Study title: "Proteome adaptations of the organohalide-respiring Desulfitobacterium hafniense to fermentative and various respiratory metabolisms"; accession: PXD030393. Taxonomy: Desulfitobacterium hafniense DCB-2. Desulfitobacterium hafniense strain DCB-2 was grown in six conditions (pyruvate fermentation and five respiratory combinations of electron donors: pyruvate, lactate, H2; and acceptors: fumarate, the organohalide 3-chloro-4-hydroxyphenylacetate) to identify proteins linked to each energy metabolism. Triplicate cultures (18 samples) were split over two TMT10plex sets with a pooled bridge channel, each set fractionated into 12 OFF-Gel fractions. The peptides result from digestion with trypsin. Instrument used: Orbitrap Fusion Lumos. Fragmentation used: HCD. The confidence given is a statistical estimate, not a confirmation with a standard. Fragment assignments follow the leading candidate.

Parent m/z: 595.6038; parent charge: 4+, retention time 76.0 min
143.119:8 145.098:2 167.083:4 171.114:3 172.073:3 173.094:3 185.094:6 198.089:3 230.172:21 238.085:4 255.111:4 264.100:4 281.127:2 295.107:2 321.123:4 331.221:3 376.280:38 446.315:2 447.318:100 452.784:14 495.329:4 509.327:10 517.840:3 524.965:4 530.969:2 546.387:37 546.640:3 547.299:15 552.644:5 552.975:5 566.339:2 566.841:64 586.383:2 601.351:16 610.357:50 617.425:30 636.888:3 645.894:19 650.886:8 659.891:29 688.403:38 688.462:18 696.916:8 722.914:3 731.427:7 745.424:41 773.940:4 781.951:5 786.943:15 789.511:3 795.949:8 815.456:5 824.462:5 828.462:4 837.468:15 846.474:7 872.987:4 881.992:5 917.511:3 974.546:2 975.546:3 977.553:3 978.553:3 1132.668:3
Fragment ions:
| m/z | ion |
|---|---|
| 376.280 | y1 |
| 447.318 | y2 |
| 546.387 | y3 |
| 617.425 | y4 |
| 688.462 | y5 |
| 789.511 | y6 |
| 331.221 | b1 |
| 547.299 | b3 |
| 452.784 | b4^2 |
| 509.327 | b5^2 |
| 1132.668 | b6 |
| 566.841 | b6^2 |
| 610.357 | b7^2 |
| 659.891 | b8^2 |
| 688.403 | b9^2 |
| 745.424 | b10^2 |
| 795.949 | b11^2 |
| 846.474 | b12^2 |
| 881.992 | b13^2 |
| 917.511 | b14^2 |
| 601.351 | b7-H2O^2 |
| 650.886 | b8-H2O^2 |
| 786.943 | b11-H2O^2 |
| 837.468 | b12-H2O^2 |
| 872.987 | b13-H2O^2 |
| 143.119 | internal-AV-CO |
| 145.098 | internal-TA-CO |
| 171.114 | internal-AV |
| 172.073 | internal-GN |
| 173.094 | internal-TA |
| 586.383 | internal-DK(tmt)L |
| 230.172 | cleaved tag |
Matches:
1. (tmt)-TTDK(tmt)LDSVGNTTAAVAK(tmt) | near certain
Elemental formula: C94[13C]12H182N23[15N]3O34
Monoisotopic mass: 2378.3625 Da
Matched intensity: 81%
Backbone bonds with an ion: 15 of 16
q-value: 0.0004
Protein match: Putative K(+)-stimulated pyrophosphate-energized sodium pump (hppA, B8FXV7)
Precursor neutral mass: 2378.386 Da
Order taken from the database: T2-D3